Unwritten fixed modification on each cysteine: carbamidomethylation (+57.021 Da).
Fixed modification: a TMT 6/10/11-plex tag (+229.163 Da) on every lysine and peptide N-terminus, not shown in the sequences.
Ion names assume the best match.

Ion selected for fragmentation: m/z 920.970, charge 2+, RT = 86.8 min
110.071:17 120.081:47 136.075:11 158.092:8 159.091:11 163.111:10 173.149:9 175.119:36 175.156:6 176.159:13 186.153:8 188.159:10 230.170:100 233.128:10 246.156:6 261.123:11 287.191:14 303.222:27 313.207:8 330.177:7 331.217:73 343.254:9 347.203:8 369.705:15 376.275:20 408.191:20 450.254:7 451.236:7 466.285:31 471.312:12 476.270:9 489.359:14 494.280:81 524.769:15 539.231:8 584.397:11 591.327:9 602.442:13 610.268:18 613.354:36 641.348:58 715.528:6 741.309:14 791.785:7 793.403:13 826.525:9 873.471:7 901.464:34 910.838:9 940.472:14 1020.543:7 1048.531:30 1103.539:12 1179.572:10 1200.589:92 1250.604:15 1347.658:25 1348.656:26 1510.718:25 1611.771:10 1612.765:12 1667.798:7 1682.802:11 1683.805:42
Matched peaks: 175.119 [y1 +R] | 246.156 [y2 +A] | 347.203 [y3 +T] | 591.327 [y5 +ML] | 793.403 [y7 +MA] | 940.472 [y8 +F] | 1103.539 [y9 +Y] | 1200.589 [y10 +P] | 1347.658 [y11 +F] | 1510.718 [y12 +Y] | 331.217 [b1 +T] | 494.280 [b2 +Y] | 641.348 [b3 +F] | 901.464 [b5 +PY] | 1048.531 [b6 +F] | 1179.572 [b7 +M] | 1250.604 [b8 +A] | 158.092 [y1-NH3] | 330.177 [y3-NH3] | 476.270 [b2-H2O] | 303.222 [a1] | 466.285 [a2] | 613.354 [a3] | 873.471 [a5] | 1020.543 [a6] | 233.128 [PY-CO internal] | 261.123 [PY internal] | 408.191 [YFP internal] | 539.231 [PYFM internal] | 610.268 [PYFMA internal] | 741.309 [PYFMAM internal] | 120.081 [imm(F)] | 136.075 [imm(Y)] | 230.170 [intact tag] | 1348.656 [y11 13C]
Candidate: TYFPYFMAMLTAR [almost certain]
Formula: C85[13C]4H130N17[15N]O20S2
Calculated monoisotopic mass: 1839.9255 Da
Bonds covered: 11 of 12
Measured neutral mass: 1839.925 Da
Residues the ladder does not order: M9-L10

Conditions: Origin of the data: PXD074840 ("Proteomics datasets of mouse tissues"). This sample is of Mus musculus origin. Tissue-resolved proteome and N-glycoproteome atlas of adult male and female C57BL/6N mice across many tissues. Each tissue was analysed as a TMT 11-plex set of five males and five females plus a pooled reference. Sample details: strain: C57BL/6N; sex: male and female mixed in TMT set. The protease used was trypsin. The spectra come from Orbitrap Exploris 240, and fragmentation was by HCD.